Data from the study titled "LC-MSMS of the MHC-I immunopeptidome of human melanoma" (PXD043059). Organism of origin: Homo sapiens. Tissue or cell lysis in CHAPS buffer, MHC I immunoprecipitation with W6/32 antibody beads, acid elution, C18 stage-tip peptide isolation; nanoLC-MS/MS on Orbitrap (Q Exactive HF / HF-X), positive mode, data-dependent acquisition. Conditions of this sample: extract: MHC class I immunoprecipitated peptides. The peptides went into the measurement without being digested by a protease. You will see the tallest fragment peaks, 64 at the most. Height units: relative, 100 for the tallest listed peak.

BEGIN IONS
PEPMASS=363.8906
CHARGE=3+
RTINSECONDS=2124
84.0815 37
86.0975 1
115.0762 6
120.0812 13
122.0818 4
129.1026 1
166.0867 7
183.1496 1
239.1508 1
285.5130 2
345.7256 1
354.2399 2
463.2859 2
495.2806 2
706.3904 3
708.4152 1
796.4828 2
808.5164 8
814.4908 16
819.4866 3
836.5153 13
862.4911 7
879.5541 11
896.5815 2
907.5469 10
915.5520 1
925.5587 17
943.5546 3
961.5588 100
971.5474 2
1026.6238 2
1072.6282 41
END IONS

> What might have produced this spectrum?
KVRALREAF
Estimated probability: 0.98

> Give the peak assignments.
  961.5588 y8
  84.0815 K-NH3 immonium
  120.0812 F immonium
  836.5153 b7-NH3
  907.5469 b8-NH3
  862.4911 y7
  166.0867 y1
  706.3904 y6
  943.5546 y8-H2O
  354.2399 b6-NH3(2+)
  86.0975 L/I immonium

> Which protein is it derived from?
Protein transport protein Sec61 subunit alpha isoform 2 (SEC61A2, Q9H9S3), residues 226 to 234 (other genes whose proteins hold it: 1).

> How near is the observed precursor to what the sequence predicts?
Theoretical m/z = 363.8891, thus error = +4.1 ppm.